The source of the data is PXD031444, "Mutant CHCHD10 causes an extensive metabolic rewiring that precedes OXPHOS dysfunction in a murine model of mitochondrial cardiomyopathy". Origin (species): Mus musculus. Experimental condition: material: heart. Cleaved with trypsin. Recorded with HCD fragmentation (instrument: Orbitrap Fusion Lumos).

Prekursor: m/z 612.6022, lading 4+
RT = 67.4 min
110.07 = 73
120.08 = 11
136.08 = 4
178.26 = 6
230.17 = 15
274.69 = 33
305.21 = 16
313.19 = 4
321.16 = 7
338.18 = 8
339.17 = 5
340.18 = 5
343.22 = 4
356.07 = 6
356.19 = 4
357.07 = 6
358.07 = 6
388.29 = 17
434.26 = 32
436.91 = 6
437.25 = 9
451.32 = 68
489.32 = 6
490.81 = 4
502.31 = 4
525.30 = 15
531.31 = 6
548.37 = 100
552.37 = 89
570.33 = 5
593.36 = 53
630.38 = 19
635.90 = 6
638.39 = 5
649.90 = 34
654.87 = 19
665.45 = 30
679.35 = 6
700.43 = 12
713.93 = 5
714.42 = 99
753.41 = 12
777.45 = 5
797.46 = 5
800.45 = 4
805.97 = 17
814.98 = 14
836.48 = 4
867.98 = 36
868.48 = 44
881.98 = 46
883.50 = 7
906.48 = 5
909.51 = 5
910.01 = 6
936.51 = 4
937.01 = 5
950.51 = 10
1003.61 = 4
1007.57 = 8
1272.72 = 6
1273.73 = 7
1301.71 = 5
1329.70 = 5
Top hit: [TMTpro]-EPVFEFVRPPPYHPK[TMTpro], confident
Chemical formula: C106[13C]14H177N23[15N]4O27
Theoretical neutral mass: 2446.3658 Da
Share of listed intensity explained: 42%
Cleavages seen: 9 of 14
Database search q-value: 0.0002
Species: Mus musculus
Order not fixed by the main ion series: E5-R8
Peaks accounted for:
| m/z | ion |
|---|---|
| 110.07 | immonium H |
| 120.08 | immonium F |
| 136.08 | immonium Y |
| 274.69 | y2 2+ |
| 305.21 | intact tag |
| 343.22 | y3 2+ |
| 434.26 | b1 |
| 451.32 | y1 |
| 531.31 | b2 |
| 548.37 | y2 |
| 570.33 | y7 2+ |
| 630.38 | b3 |
| 654.87 | b8 2+ |
| 777.45 | b4 |
| 800.45 | b11 2+ |
| 881.98 | b12 2+ |
| 909.51 | y12 2+ |
| 910.01 | y12 2+ iso1 |
| 950.51 | b13 2+ |
| 1007.57 | y14 2+ |